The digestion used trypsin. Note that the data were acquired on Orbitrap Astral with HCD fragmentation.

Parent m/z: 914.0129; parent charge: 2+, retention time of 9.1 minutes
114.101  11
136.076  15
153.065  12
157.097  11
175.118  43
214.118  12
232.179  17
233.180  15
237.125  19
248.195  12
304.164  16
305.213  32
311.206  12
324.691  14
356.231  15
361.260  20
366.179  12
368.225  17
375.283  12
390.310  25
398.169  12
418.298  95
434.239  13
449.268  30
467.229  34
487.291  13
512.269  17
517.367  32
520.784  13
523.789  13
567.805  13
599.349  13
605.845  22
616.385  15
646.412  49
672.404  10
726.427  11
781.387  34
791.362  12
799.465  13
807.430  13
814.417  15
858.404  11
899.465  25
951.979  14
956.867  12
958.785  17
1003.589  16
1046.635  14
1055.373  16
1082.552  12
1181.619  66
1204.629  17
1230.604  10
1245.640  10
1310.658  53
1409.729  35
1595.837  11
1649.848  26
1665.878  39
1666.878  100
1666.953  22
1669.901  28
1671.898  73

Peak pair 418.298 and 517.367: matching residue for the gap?
The step is 99.069; valine (V) has residue mass 99.068 and matches it.

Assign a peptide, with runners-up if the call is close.
1) [TMTpro]-LVEVSTIGGVTYER (prob. 99%)

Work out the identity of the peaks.
136.076 (imm. Y), 175.118 (y1), 214.118 (internal GGV), 304.164 (y2), 305.213 (tag ion), 390.310 (a1), 418.298 (b1), 467.229 (y3), 517.367 (b2), 646.412 (b3), 781.387 (y7), 1046.635 (b7), 1082.552 (y10), 1181.619 (y11), 1310.658 (y12), 1409.729 (y13)